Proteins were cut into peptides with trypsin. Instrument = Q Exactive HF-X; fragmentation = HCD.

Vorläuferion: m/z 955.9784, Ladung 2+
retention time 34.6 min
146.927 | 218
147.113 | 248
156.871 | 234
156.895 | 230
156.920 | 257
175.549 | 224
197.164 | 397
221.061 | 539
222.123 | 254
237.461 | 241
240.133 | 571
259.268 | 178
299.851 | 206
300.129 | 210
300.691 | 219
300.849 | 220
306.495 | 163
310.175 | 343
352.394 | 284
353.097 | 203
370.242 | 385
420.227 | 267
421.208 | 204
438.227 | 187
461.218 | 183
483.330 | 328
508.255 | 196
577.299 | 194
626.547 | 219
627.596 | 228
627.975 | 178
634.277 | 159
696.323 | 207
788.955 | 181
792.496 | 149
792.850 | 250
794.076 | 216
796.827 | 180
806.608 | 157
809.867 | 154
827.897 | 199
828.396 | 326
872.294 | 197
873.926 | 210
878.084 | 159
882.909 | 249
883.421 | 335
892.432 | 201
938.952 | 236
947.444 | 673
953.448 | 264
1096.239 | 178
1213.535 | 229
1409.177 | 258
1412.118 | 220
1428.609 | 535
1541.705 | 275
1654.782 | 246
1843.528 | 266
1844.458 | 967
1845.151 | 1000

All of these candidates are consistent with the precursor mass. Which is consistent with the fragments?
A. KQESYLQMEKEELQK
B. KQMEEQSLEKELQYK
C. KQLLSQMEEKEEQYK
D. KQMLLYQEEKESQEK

Chosen: C (KQLLSQMEEKEEQYK).

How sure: 0.99
Annotated peaks:
  147.113 y1
  310.175 y2
  438.227 y3
  696.323 y5
  953.448 y7
  1213.535 y9
  1428.609 y11
  1541.705 y12
  1654.782 y13
  827.897 y13^2
  370.242 b3
  483.330 b4
  882.909 b14^2
  421.208 y3-NH3
  883.421 y14-NH3^2
  240.133 b2-NH3
  873.926 b14-H2O^2
  947.444 prec-NH3^2
  828.396 y13^2 isotope